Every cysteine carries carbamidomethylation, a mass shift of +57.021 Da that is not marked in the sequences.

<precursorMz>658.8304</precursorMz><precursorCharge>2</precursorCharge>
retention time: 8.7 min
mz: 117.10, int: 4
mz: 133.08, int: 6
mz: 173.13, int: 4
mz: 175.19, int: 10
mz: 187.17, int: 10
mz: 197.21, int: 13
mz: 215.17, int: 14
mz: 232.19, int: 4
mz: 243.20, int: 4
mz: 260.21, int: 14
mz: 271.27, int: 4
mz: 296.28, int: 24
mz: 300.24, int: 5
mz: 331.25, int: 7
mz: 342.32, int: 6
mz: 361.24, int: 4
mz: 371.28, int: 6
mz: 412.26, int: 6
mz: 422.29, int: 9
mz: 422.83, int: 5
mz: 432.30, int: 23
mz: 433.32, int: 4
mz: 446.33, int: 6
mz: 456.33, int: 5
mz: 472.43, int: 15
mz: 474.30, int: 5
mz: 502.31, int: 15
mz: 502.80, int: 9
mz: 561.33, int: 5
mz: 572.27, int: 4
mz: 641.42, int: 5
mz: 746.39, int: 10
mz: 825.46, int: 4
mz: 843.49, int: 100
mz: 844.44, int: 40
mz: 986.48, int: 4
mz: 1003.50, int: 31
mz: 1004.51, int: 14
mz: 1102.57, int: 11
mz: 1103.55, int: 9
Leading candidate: LTVCPGQEPTSK (very high, 99%)
Formula: C55H93N15O20S
Calculated monoisotopic mass: 1315.6442 Da
Precursor mass error: +1.6 ppm
Bonds covered: 6 of 11
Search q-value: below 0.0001
Protein match: Uncharacterized protein (Nmar_1127, A9A4P5)
Measured neutral mass: 1315.646 Da
Order not fixed by the main ion series: L1-T2, G6-Q7, P9-K12
Matched peaks: y4 at 432.30 | y5 at 561.33 | y7 at 746.39 | y8 at 843.49 | y8^2 at 422.29 | y9 at 1003.50 | y9^2 at 502.31 | y10 at 1102.57 | b2 at 215.17 | b4 at 474.30 | y8-H2O at 825.46 | y9-NH3 at 986.48 | b2-H2O at 197.21 | b3-H2O at 296.28 | b4-H2O at 456.33 | a2 at 187.17 | a4 at 446.33 | y4 M+1 at 433.32 | y8 M+1 at 844.44 | y9 M+1 at 1004.51 | y10 M+1 at 1103.55

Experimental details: The biological material was derived from Nitrosopumilus maritimus SCM1. Experimental condition: strain: SCM1; material: whole cells; medium: trace metal clean medium with 1 mM ammonia. The digest was prepared with trypsin. The mass spectrometer used for acquisition was Orbitrap Fusion. Fragments were measured at unit resolution, so match them within 0.5 m/z.